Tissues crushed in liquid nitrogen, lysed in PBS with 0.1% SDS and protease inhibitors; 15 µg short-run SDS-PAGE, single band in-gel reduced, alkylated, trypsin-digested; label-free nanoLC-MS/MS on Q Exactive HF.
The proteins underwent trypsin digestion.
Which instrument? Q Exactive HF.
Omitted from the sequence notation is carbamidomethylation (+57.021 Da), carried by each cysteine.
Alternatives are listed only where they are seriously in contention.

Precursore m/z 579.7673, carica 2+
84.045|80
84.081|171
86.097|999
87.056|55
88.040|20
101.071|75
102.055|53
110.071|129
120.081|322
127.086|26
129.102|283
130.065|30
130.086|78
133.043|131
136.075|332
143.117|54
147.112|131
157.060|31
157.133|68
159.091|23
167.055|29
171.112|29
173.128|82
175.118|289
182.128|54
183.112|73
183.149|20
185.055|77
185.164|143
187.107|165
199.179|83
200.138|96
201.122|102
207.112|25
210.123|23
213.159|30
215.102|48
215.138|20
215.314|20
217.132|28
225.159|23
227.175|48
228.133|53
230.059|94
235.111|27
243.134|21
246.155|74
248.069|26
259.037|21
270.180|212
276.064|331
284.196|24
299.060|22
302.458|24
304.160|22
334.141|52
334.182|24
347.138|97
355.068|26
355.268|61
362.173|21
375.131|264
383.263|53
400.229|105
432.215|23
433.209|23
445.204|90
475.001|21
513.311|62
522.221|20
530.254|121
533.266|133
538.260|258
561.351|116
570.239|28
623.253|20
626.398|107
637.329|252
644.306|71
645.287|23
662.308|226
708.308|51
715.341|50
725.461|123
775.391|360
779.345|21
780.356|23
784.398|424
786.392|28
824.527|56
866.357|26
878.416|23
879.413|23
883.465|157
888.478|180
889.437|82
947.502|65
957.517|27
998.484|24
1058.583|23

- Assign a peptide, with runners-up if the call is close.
  - CDVFVAYER (0.99)

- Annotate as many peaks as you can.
  84.045 is imm(E-H2O), 88.040 is imm(D), 102.055 is imm(E), 120.081 is imm(F), 133.043 is a1, 136.075 is imm(Y), 175.118 is y1, 248.069 is a2, 276.064 is b2, 304.160 is y2, 347.138 is a3, 375.131 is b3, 538.260 is y4, 637.329 is y5, 784.398 is y6, 883.465 is y7, 998.484 is y8
Likely co-fragmented peptide: VGIILETGEAR (2+), giving 246.155 is y2, 270.180 is b3, 383.263 is b4, 432.215 is y4, 533.266 is y5, 662.308 is y6, 775.391 is y7, 888.478 is y8, 1058.583 is y10